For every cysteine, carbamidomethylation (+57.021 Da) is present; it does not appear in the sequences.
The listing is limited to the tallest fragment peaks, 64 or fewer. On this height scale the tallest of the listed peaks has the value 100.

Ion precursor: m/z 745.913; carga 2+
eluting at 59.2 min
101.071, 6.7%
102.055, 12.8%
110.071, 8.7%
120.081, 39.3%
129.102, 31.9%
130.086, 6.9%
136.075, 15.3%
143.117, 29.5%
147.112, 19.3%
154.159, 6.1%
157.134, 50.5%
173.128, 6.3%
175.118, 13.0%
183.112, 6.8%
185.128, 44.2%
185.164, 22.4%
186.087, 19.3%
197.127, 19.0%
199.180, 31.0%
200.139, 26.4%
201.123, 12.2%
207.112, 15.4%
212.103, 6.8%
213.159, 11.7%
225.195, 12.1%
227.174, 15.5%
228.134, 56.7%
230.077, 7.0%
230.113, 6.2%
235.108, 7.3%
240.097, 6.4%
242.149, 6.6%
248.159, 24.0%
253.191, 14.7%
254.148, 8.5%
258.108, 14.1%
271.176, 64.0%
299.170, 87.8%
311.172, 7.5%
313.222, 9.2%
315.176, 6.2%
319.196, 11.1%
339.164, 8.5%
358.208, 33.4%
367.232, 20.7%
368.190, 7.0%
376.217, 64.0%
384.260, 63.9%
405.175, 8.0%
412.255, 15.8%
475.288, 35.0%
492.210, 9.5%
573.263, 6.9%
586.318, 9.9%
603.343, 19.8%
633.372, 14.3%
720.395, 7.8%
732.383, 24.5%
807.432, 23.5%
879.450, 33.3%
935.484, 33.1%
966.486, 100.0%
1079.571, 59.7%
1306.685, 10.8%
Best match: LAGGIISFEQVGATK
Conf.: almost certain
Calculated monoisotopic mass: 1489.8140 Da; Protein: DNA-directed RNA polymerase subunit delta (HMPREF9195_01507, A0AA87NLR2); Position in protein: 172-186; Observed mass: 1489.811 Da
Assignments: y1 (147.112), y2 (248.159), y3 (319.196), y4 (376.217), y5 (475.288), y6 (603.343), y7 (732.383), y8 (879.450), y9 (966.486), y10 (1079.571), y13 (1306.685), b2 (185.128), b3 (242.149), b4 (299.170), b5 (412.255), y1-H2O (129.102), y1-NH3 (130.086), y4-H2O (358.208), y6-NH3 (586.318), a2 (157.134), a4 (271.176), a5 (384.260), IS-CO internal (173.128), IS-H2O internal (183.112), AGG internal (186.087), II-CO internal (199.180), QV-CO internal (200.139), IS internal (201.123), SF-CO internal (207.112), GAT-H2O internal (212.103), II internal (227.174), QV internal (228.134), GAT internal (230.113), SF internal (235.108), EQ-H2O internal (240.097), EQ internal (258.108), FEQ internal (405.175), SFEQ internal (492.210), imm(Q) (101.071), imm(E) (102.055), imm(F) (120.081)

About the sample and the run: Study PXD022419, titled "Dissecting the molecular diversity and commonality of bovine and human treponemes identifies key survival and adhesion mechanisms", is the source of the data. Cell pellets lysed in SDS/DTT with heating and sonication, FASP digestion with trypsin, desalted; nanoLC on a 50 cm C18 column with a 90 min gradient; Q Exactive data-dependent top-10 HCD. Sample conditions: material: cell pellet. Protease: trypsin. Recorded on Q Exactive.